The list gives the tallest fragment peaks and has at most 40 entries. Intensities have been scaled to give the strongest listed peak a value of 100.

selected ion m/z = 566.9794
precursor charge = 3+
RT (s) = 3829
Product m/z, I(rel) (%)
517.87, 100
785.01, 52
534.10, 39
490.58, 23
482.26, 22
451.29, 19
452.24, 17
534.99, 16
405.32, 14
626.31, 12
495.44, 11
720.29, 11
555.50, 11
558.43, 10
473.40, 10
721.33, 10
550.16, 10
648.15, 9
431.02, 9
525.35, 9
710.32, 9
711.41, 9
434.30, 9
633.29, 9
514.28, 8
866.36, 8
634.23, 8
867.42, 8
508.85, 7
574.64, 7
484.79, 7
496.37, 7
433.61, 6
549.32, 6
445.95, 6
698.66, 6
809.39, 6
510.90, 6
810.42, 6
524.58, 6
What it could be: {"(tmtpro)-EYIVGLSVETER": "near certain"}
Modifications: a TMTpro tag on the N-terminus
Formula: C69[13C]7H124N16[15N]2O25
Calculated monoisotopic mass: 1697.9161 Da
Precursor error: +0.2 ppm
Protein: Coatomer subunit alpha (COPA, P53621)
Position in protein: 1059-1070
Neutral mass: 1697.916 Da
Stretches of unproven order: Y2-I3, V8-E9, T10-R12
Matched peaks:
  405.32 y3 or b4++
  434.30 b1
  445.95 y8++
  490.58 b6++
  495.44 y9++
  534.10 y4 or b7++
  633.29 y5
  648.15 b9++
  710.32 b3
  720.29 y6
  809.39 b4
  866.36 b5

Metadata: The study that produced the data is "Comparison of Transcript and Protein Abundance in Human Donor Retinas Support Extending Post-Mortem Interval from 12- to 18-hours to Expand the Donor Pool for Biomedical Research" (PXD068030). The material is from Homo sapiens. Sample conditions: material: retina (macular punch inferior to fovea); mixed in multiplex: post-mortem interval 12 h and 18 h, 7 donors; fraction: high pH fraction 22% acetonitrile. Digested with trypsin. The instrument was Orbitrap Eclipse, and the fragmentation method was CID. Low-resolution MS/MS; allow 0.5 m/z on fragment masses.